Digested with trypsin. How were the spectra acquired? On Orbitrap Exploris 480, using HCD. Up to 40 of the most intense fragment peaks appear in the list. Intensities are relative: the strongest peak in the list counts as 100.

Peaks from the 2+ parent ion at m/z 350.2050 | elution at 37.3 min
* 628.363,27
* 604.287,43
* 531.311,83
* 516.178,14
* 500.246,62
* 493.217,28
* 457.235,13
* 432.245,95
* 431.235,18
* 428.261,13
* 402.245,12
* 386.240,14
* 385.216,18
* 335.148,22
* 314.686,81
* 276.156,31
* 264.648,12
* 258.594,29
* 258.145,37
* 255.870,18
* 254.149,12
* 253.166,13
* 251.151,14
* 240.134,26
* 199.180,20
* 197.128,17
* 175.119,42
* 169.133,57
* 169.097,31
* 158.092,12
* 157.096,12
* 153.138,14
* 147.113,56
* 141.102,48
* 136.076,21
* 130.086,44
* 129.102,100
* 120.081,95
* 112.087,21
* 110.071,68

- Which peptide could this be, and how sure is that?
  APVGVEK
Match confidence: confident

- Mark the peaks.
  129.102 = y1-H2O, 130.086 = y1-NH3, 141.102 = a2, 147.113 = y1, 169.097 = b2, 254.149 = internal PVG, 258.145 = y2-H2O, 276.156 = y2, 314.686 = y6 2+, 432.245 = y4, 531.311 = y5, 628.363 = y6